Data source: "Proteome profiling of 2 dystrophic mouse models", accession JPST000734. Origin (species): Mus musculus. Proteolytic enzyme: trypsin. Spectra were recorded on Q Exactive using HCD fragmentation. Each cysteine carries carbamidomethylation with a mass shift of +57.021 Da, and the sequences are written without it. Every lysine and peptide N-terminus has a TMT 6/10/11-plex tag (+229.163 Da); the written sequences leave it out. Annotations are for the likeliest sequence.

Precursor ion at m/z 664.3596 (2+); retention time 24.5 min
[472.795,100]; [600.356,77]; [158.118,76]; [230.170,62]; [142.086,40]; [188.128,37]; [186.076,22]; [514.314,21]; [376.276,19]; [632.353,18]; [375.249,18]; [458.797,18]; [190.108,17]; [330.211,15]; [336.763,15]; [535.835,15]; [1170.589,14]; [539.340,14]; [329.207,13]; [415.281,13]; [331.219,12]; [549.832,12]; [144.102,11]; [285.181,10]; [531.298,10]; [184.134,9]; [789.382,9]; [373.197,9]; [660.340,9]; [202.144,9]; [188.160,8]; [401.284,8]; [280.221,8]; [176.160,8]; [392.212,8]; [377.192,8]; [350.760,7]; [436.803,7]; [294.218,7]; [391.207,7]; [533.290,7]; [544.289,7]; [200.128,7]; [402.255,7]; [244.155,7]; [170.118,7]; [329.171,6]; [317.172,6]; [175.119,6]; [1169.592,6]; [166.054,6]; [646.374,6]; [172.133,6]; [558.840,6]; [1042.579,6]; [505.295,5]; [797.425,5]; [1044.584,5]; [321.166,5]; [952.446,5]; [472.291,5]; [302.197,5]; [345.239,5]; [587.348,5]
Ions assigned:
  230.170 intact tag
  331.219 b1
  376.276 y1
  402.255 b2
  531.298 b3
  539.340 y2
  660.340 b4
  789.382 b5
  797.425 y4
  952.446 b6
Possible peptides:
  TAEEEYK - good, 90%
Modified residues: only the fixed ones
Protein match: Rho-associated protein kinase 1 (Rock1, P70335)
Position in protein: 968-974
Species: Mus musculus
Neutral mass: 1326.705 Da
Residues whose order the peaks leave open: none